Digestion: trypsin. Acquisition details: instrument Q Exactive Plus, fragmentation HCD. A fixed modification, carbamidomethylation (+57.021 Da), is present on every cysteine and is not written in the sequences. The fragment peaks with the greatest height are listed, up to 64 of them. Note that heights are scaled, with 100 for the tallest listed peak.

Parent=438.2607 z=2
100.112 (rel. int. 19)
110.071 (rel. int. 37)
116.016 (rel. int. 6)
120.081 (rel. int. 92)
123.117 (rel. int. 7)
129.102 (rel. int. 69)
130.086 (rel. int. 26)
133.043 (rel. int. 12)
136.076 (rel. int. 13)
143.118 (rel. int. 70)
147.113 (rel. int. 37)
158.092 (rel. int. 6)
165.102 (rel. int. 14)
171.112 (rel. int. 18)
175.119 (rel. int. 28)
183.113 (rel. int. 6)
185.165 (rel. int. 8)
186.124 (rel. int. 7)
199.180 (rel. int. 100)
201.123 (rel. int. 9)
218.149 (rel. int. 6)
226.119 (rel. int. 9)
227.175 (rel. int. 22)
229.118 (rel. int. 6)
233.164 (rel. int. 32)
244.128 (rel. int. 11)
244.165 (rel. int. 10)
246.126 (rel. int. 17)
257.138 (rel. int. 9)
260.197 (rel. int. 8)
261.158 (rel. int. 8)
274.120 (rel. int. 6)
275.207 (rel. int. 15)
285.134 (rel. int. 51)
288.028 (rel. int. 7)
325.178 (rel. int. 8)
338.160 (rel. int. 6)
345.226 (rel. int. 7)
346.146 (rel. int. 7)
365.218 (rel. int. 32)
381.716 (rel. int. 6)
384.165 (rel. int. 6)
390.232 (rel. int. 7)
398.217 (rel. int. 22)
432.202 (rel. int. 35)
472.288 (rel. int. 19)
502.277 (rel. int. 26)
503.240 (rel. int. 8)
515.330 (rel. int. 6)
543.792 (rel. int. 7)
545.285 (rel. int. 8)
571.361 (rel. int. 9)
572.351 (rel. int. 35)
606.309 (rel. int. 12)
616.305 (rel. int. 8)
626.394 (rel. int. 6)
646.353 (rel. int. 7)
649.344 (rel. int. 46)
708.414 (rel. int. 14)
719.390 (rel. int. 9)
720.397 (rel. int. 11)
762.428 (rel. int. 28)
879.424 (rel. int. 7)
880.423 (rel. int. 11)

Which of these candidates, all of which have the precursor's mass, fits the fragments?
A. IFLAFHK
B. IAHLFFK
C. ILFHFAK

Select C (ILFHFAK). A count of matched b and y ions gives 5 for A, 3 for B and 9 for C.

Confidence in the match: very high, 99%
Peak labels:
110.071 → imm H
120.081 → imm F
129.102 → y1-H2O
130.086 → y1-NH3
147.113 → y1
199.180 → a2
201.123 → y2-NH3
218.149 → y2
227.175 → b2
325.178 → y5++
365.218 → y3
381.716 → y6++
398.217 → internal LFH
432.202 → internal FHF
502.277 → y4
503.240 → internal FHFA
545.285 → internal LFHF
649.344 → y5
762.428 → y6
Probable co-eluting peptide: AVLFCLSEDKK (3+), giving b2 171.112, y2 275.207, y3 390.232, y5 606.309, y6 719.390, y7 879.424